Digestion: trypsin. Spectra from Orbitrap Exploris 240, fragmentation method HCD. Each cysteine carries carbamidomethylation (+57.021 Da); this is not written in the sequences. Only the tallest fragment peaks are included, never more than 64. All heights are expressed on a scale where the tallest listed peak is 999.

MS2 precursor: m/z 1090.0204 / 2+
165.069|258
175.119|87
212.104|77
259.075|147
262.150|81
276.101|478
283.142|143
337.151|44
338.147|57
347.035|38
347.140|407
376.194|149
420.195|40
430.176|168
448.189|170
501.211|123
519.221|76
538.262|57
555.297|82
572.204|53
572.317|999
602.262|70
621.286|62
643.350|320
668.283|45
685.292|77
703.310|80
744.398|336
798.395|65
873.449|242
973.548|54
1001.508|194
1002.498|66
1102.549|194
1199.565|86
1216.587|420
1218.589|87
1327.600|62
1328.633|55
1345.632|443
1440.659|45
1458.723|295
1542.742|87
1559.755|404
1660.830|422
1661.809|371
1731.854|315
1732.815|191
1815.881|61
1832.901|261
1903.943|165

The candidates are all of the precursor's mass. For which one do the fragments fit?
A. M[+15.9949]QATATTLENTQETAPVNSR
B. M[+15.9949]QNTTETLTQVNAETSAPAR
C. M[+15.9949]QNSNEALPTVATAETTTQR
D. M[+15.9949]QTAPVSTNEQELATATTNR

The peptide is M[+15.9949]QATATTLENTQETAPVNSR (A).

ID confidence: 99%
Assignments: y(1) 175.12 | b(2)-CH4SO 212.10 | b(2)-NH3 259.08 | y(2) 262.15 | b(2) 276.10 | b(3)-CH4SO 283.14 | b(3) 347.14 | y(3) 376.19 | a(4) 420.20 | b(4)-H2O 430.18 | b(4) 448.19 | b(5)-H2O 501.21 | b(5) 519.22 | y(5)-NH3 555.30 | y(5) 572.32 | b(6)-H2O 602.26 | y(6) 643.35 | b(7)-H2O 703.31 | y(7) 744.40 | y(8) 873.45 | y(9) 1001.51 | y(10) 1102.55 | y(11)-NH3 1199.57 | y(11) 1216.59 | y(12)-H2O 1327.60 | y(12)-NH3 1328.63 | y(12) 1345.63 | y(13) 1458.72 | y(14)-NH3 1542.74 | y(14) 1559.76 | y(15) 1660.83 | y(16) 1731.85 | y(17)-NH3 1815.88 | y(17) 1832.90 | y(18) 1903.94